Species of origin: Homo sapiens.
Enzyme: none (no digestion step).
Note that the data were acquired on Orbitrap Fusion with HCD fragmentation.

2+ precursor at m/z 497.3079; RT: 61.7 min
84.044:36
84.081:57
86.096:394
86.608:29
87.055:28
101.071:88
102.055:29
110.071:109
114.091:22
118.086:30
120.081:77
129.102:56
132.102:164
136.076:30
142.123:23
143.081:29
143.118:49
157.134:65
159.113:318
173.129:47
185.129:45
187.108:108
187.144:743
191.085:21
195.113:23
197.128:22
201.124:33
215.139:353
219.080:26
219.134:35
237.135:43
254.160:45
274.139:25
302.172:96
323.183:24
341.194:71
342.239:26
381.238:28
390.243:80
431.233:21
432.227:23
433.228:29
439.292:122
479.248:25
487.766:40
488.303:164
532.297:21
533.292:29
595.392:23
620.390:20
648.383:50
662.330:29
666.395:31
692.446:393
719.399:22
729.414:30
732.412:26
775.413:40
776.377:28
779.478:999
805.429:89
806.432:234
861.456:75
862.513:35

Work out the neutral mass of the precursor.
The expression (m/z − 1.00728) × 2 evaluates to 992.601 Da.

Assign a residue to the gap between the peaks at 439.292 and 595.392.
Measured gap 156.100 versus residue mass 156.101: a match to arginine (R).

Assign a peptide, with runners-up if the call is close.
TLSPRPPLI - 0.99

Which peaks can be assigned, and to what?
86.10,imm(L/I)
114.09,y1-H2O
132.10,y1
173.13,int. LS-CO
187.14,a2
195.11,int. PP
197.13,b2-H2O
201.12,int. LS
215.14,b2
254.16,int. PR
302.17,b3
323.18,int. SPR-H2O
341.19,int. SPR
342.24,y3
381.24,y7-H2O^2
390.24,y7^2
439.29,y4
488.30,p-H2O^2
595.39,y5
692.45,y6
779.48,y7
862.51,b8

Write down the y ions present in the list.
y1, y3, y4, y5, y6 and y7.

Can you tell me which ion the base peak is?
Peak m/z 779.478 -> y7: the last 7 residues (SPRPPLI), charge 1+.